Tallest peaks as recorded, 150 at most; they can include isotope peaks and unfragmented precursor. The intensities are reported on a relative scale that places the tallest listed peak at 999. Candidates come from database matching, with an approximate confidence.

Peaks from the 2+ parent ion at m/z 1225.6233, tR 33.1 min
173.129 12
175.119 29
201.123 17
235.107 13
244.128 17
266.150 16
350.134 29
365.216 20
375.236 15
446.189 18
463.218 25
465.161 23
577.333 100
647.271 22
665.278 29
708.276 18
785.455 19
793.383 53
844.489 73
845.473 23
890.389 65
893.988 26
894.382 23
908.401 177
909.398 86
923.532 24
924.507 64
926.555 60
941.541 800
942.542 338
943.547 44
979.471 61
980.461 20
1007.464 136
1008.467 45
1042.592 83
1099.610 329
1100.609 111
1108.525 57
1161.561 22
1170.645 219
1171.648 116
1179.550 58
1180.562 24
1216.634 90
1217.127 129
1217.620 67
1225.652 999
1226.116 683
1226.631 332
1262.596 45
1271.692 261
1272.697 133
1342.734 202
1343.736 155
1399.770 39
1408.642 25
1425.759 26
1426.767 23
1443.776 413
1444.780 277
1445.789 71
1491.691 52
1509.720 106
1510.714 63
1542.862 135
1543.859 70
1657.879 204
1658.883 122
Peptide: ISFDSDKDVTATAGTPPAVTTLSR
Assignment confidence: 99%
Runners-up: n/a
Monoisotopic mass: 2449.2336 Da
Mass error: -0.7 ppm
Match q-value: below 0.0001
Residues whose order the peaks leave open: I1-S2, F3-D4, S5-D6, P17-V19, L22-S23
Annotation: y_1+ = 175.119, y_3+ = 375.236, y_5+ = 577.333, y_8+ = 844.489, y_9+ = 941.541, y_10+ = 1042.592, y_11+ = 1099.610, y_12+ = 1170.645, y_13+ = 1271.692, y_14+ = 1342.734, y_15+ = 1443.776, y_16+ = 1542.862, y_17+ = 1657.879, b_2+ = 201.123, b_4+ = 463.218, b_6+ = 665.278, b_7+ = 793.383, b_8+ = 908.401, b_9+ = 1007.464, b_10+ = 1108.525, b_11+ = 1179.550, b_14+ = 1408.642, b_15+ = 1509.720, y_9-H2O+ = 923.532, y_9-NH3+ = 924.507, y_15-H2O+ = 1425.759, b_6-H2O+ = 647.271, b_8-H2O+ = 890.389, b_12-H2O+ = 1262.596, b_15-H2O+ = 1491.691, b_20-NH3++ = 979.471, a_2+ = 173.129, precursor-H2O++ = 1216.634, internal SF = 235.107, internal DK = 244.128, internal PPA = 266.150, internal SFD = 350.134, internal PPAV = 365.216, internal DSDK = 446.189, internal FDSD = 465.161, b_8+ 13C = 909.398, y_9+ 13C = 942.542, y_9+ 13C2 = 943.547, b_9+ 13C = 1008.467, y_11+ 13C = 1100.609, y_12+ 13C = 1171.648, b_11+ 13C = 1180.562, precursor-H2O++ 13C = 1217.127, precursor-H2O++ 13C2 = 1217.620, y_13+ 13C = 1272.697, y_14+ 13C = 1343.736, y_15-H2O+ 13C = 1426.767, y_15+ 13C = 1444.780, y_15+ 13C2 = 1445.789, b_15+ 13C = 1510.714, y_16+ 13C = 1543.859, y_17+ 13C = 1658.883

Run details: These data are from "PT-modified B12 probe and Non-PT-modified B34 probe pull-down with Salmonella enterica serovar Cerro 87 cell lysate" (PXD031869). Sample organism: Salmonella enterica subsp. enterica serovar Cerro. Sample details: strain: Cerro 87; material: cell lysate pull-down; medium: LB; treatment: PT-modified DNA probe B12 pull-down. Proteolytic enzyme: trypsin. What were the spectra measured on? Q Exactive.